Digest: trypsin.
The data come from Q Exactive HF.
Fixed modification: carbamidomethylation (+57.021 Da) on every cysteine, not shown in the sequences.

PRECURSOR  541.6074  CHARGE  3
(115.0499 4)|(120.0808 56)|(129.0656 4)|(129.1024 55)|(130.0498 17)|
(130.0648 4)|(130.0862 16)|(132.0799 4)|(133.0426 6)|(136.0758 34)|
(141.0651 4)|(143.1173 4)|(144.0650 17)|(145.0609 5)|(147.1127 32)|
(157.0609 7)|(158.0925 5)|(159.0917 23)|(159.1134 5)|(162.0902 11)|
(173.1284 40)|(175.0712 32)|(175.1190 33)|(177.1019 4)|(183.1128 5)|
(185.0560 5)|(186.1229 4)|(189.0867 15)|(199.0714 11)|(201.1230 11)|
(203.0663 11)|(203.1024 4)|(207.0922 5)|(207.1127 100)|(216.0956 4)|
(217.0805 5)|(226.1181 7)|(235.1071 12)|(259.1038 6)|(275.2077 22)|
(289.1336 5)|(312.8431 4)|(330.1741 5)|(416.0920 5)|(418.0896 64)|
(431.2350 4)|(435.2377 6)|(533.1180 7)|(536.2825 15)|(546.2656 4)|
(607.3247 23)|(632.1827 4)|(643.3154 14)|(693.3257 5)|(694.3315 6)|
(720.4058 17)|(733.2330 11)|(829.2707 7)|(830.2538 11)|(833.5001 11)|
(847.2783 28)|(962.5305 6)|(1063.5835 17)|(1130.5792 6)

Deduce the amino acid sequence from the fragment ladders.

Neutral precursor mass: 1621.800 Da, from m/z 541.6074 at charge 3+.

For the y series, read from the C-terminus and start from water plus a proton (19.018):
y1 147.1127: +128.0949 = K
y2 275.2077: +128.0950 = K
y3 435.2377: +160.0300 = C(+57.02)
y4 536.2825: +101.0448 = T
y5 607.3247: +71.0422 = A
y6 720.4058: +113.0811 = L/I
y7 833.5001: +113.0943 = L/I
y8 962.5305: +129.0304 = E
y9 1063.5835: +101.0530 = T
From the end of the y ladder to the whole peptide (MH+): 559.22 = a stretch of undetermined residues

The steps fix (559.22 Da)TELLATCKK, where a mass stands for residues that they leave open. Mass does not tell L from I, so L stands for either.

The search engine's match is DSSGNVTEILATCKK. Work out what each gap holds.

The gap of 559.22 is DSSGNV, calculated 559.224.
The peptide's calculated mass is 1621.798 Da.

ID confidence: confident
Explained peaks:
- y1-18, 129.10
- y1-17, 130.09
- Imm-C(cam), 133.04
- y1, 147.11
- a2, 175.07
- b2-18, 185.06
- b2, 203.07
- int. SGN, 259.10
- y2, 275.21
- y3, 435.24
- y4, 536.28
- y5, 607.32
- y6, 720.41
- y7, 833.50
- y8, 962.53
- y9, 1063.58